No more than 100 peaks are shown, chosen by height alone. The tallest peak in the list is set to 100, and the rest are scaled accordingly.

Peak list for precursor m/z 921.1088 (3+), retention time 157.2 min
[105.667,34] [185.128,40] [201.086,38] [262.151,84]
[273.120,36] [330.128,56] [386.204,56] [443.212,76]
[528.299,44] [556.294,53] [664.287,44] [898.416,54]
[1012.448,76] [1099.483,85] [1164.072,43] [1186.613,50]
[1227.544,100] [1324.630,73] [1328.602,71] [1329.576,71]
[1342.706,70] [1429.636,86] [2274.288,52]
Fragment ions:
y2 +SR: 262.151
y7: 898.416
y8 +N: 1012.448
y9 +S: 1099.483
y11 +GA: 1227.544
y12 +T: 1328.602
y13 +T: 1429.636
y24^2: 1324.630
b2 +IA: 185.128
b4 +EE: 443.212
b5 +L: 556.294
a5: 528.299
internal-AE: 201.086
internal-ASN: 273.120
internal-AEE: 330.128
Best candidate: IAEELIYGTENVTTGASNDFM[+15.9949]QVSR
Probability correct: 90%
Precursor error: +4.8 ppm
Backbone bonds with an ion: 11 of 24
Taxon: Physcomitrium patens

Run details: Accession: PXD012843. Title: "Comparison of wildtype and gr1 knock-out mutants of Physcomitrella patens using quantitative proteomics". The material is from Physcomitrium patens. Sample details: material: protonema; treatment: low light; mixed genotypes: wild type background (plastid roGFP2 sensor line) and gr1 knockout. enzyme=trypsin. Note that the data were acquired on Q Exactive with HCD fragmentation.